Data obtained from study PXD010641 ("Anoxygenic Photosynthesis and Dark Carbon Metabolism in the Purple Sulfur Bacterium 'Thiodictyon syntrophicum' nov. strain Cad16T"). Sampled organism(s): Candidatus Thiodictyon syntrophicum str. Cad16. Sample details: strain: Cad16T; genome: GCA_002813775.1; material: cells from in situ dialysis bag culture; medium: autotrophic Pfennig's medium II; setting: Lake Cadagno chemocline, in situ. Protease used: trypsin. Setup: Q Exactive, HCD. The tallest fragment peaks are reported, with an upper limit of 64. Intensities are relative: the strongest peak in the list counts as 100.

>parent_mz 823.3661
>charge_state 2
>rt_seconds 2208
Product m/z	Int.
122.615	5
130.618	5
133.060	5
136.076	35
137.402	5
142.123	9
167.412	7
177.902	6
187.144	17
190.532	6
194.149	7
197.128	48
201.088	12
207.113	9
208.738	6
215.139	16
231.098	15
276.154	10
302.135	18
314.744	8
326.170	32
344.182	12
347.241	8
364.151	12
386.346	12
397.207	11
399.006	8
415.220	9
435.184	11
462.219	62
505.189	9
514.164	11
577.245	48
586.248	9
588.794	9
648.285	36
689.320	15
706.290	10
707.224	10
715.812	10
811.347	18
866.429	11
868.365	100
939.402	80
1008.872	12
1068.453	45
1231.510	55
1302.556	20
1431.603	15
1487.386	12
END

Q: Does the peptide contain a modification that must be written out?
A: No, nothing to report.

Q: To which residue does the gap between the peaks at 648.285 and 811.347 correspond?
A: Difference 163.062, in line with tyrosine (Y) (residue mass 163.063).

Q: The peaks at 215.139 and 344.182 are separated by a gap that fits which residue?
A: A gap of 129.043 fits glutamate (E), residue mass 129.043.

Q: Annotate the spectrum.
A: 276.154 y(2); 462.219 y(4); 577.245 y(5); 648.285 y(6); 811.347 y(7); 868.365 y(8); 939.402 y(9); 1068.453 y(10); 1231.510 y(11); 1302.556 y(12); 1431.603 y(13); 215.139 b(2); 344.182 b(3); 415.220 b(4); 197.128 b(2)-18; 326.170 b(3)-18; 397.207 b(4)-18; 689.320 b(6)-18; 187.144 a(2); 201.088 internal EA; 231.098 internal TE; 302.135 internal TEA; 364.151 internal EAY; 435.184 internal AYEA; 136.076 immonium Y

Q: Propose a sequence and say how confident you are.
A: LTEAYEAGYADGEEK, 99%